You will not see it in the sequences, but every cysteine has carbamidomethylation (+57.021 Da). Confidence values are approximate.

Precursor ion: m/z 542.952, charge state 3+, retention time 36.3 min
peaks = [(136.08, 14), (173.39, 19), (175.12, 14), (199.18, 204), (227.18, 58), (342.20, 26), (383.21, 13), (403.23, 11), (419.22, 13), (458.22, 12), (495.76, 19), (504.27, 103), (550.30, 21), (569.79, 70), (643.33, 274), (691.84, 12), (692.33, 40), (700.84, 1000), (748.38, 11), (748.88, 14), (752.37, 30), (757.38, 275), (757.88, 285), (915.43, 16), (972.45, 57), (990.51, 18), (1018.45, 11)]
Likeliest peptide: LLDFMPIREEHAR (confidence 0.99)
Modified residues: none
Molecular formula: C72H115N21O20S
Calculated mass: 1625.8348 Da
Explained intensity: 92%
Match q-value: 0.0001
Measured neutral mass: 1625.834 Da
Fragment matches: 175.12: y1, 199.18: a2, 227.18: b2, 342.20: b3, 383.21: y3, 495.76: y8-NH3 2+, 504.27: y8 2+, 569.79: y9 2+, 643.33: y10 2+, 691.84: y11-H2O 2+, 692.33: y11-NH3 2+, 700.84: y11 2+, 748.38: y12-H2O 2+, 748.88: y12-NH3 2+, 757.38: y12 2+, 757.88: y12 2+ 13C, 990.51: y8-NH3

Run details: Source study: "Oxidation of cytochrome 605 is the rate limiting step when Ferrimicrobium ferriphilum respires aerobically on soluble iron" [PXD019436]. The sample originates from Ferrimicrobium acidiphilum DSM 19497. Conditions of this sample: run type: fraction series; strain: DSM 19497; material: cells; fraction: basic reverse phase fraction 02. Cleaved with trypsin. The instrument was Orbitrap Fusion, and the fragmentation method was HCD.